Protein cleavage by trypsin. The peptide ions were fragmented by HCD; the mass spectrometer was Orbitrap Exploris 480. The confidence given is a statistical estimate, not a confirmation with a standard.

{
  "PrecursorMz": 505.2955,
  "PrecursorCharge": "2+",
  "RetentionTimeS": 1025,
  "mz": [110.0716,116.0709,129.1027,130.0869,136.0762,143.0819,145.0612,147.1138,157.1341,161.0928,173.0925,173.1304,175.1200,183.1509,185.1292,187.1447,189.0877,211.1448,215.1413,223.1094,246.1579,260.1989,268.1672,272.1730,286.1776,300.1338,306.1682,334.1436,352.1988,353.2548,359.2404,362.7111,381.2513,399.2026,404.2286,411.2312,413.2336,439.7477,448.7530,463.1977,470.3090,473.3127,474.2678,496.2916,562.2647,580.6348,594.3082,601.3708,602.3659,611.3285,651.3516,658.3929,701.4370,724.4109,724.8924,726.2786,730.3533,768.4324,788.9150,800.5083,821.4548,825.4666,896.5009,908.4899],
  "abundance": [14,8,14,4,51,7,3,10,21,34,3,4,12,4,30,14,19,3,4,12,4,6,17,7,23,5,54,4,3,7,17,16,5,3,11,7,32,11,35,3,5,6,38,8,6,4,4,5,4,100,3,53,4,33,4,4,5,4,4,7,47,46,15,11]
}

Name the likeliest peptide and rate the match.
LATIHDIAR
Certainty: confident
Next best: none in contention

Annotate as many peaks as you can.
611.3285 y5; 306.1682 y5^2; 825.4666 y7; 474.2678 y4; 448.7530 y8^2; 724.4109 y6; 413.2336 y7^2; 185.1292 b2; 286.1776 b3; 157.1341 a2; 359.2404 y3; 268.1672 b3-18; 362.7111 y6^2; 896.5009 y8; 187.1447 int(TI-28); 110.0716 imm H; 175.1200 y1; 439.7477 y8-18^2; 404.2286 y7-18^2; 496.2916 parent-18^2; 381.2513 b4-18; 246.1579 y2; 594.3082 y5-17; 215.1413 int(TI); 352.1988 int(TIH); 651.3516 b6; 173.0925 int(AT)

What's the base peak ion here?
That's y5 at m/z 611.3285, in other words the last 5 residues (HDIAR), charge 1+.

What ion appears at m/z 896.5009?
m/z 896.5009 is due to y8, that is, the last 8 residues (ATIHDIAR), charge 1+.

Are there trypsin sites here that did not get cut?
Count: 0.

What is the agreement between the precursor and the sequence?
Taking 505.2931 as the calculated m/z, the error equals +4.8 ppm.